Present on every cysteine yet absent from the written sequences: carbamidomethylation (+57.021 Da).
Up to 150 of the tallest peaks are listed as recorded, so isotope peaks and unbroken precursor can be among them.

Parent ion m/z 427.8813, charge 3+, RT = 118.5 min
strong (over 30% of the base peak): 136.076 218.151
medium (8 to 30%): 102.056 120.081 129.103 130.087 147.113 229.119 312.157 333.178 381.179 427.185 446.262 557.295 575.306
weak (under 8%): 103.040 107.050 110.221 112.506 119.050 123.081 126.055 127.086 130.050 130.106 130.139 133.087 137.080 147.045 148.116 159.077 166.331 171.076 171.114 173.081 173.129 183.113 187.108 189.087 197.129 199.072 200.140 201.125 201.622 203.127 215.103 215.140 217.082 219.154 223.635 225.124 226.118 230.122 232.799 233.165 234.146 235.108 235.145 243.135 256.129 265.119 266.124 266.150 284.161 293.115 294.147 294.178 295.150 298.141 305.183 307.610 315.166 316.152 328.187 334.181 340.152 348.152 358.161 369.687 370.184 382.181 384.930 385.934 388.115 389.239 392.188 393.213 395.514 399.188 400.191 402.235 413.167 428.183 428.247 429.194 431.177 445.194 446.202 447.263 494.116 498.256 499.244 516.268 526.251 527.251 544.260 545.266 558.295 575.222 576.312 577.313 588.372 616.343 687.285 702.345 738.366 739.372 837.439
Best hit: ESLDVYELDAK (confidence 99%)
Chemical formula: C56H88N12O22; Precursor error: +6.6 ppm; Explained intensity: 76%; Protein: Acid ceramidase (ASAH1, Q13510)
Peak identities: 136.076 [Y immonium], 218.151 [y2], 575.306 [y5], 129.103 [y1-18], 147.113 [y1], 446.262 [y4], 333.178 [y3], 102.056 [a1], 229.119 [LD internal], 312.157 [b3-18], 557.295 [y5-18], 130.087 [y1-17], 445.194 [b4], 137.080 [Y immonium 13C], 187.108 [DV-28 internal], 738.366 [y6], 316.152 [y3-17], 201.125 [y2-17], 576.312 [y5 13C], 293.115 [YE internal], 340.152 [ELD-18 internal], 265.119 [YE-28 internal], 526.251 [b5-18], 215.140 [EL-28 internal], 200.140 [y2-18], 199.072 [b2-18], 225.124 [EL-18 internal], 217.082 [b2], 544.260 [b5], 516.268 [a5], 558.295 [y5-18 13C], 315.166 [y3-18], 215.103 [DV internal], 358.161 [ELD internal], 447.263 [y4 13C], 189.087 [a2], 739.372 [y6 13C], 219.154 [y2 13C], 446.202 [b4 13C], 243.135 [EL internal], 577.313 [y5 13C2], 334.181 [y3 13C], 328.187 [LDV internal], 527.251 [b5-18 13C], 223.635 [y4(2+)], 837.439 [y7], 369.687 [y6(2+)], 545.266 [b5 13C], 266.124 [YE-28 internal 13C], 130.106 [y1-18 13C], 230.122 [LD internal 13C], 148.116 [y1 13C]

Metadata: Sample origin: Homo sapiens. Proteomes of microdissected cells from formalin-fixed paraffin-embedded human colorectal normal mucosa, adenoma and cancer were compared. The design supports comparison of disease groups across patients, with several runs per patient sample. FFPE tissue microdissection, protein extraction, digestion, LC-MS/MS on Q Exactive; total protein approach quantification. Conditions of this sample: material: colorectal tissue, microdissected cells (FFPE); clinical group: adenoma. Digestion was done with trypsin. Acquired with HCD fragmentation.